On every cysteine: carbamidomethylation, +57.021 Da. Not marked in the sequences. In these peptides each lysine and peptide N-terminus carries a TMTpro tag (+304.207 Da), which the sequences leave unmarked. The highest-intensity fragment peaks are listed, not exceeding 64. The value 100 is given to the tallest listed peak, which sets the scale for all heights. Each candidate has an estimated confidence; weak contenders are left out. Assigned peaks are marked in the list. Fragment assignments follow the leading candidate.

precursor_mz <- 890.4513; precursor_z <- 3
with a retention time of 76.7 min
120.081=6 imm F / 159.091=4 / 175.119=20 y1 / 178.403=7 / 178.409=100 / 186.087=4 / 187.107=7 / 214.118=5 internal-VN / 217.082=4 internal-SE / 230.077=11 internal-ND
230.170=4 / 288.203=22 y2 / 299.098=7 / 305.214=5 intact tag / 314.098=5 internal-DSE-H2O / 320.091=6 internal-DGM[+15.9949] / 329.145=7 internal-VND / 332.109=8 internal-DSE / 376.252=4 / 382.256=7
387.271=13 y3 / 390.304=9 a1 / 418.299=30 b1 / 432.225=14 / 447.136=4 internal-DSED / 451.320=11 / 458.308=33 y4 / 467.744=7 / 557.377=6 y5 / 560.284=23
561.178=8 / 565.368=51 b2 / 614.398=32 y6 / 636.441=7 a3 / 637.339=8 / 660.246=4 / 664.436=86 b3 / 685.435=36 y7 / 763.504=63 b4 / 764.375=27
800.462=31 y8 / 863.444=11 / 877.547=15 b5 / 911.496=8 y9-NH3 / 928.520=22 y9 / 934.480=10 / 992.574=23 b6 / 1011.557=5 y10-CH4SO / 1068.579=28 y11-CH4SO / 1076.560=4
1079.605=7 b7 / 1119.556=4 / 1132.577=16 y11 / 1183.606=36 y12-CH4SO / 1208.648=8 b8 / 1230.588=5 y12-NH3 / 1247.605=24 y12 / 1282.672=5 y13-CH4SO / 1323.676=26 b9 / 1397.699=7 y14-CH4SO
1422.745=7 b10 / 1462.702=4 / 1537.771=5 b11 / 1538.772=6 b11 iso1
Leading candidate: IFVVNDSEDVDGM[+15.9949]QDAGVAVLR [confident]
PTMs: oxidation on M13
Theoretical neutral mass: 2668.3339 Da
Explained intensity: 73%
Backbone bonds with an ion: 20 of 21
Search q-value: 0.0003
Protein: UDP-glucose:glycoprotein glucosyltransferase 1 (UGGT1, Q9NYU2)
Measured neutral mass: 2668.332 Da
Cleavage: one end was not made by the enzyme
Residues the ladder does not order: G12-M13

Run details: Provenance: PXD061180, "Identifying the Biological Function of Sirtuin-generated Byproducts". Sampled organism(s): Homo sapiens. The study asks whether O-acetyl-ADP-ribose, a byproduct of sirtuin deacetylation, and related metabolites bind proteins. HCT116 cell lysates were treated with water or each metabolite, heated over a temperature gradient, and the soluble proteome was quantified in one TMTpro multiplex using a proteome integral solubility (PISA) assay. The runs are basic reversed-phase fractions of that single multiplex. The digestion used trypsin. Instrument: Orbitrap Fusion Lumos; fragmentation: HCD.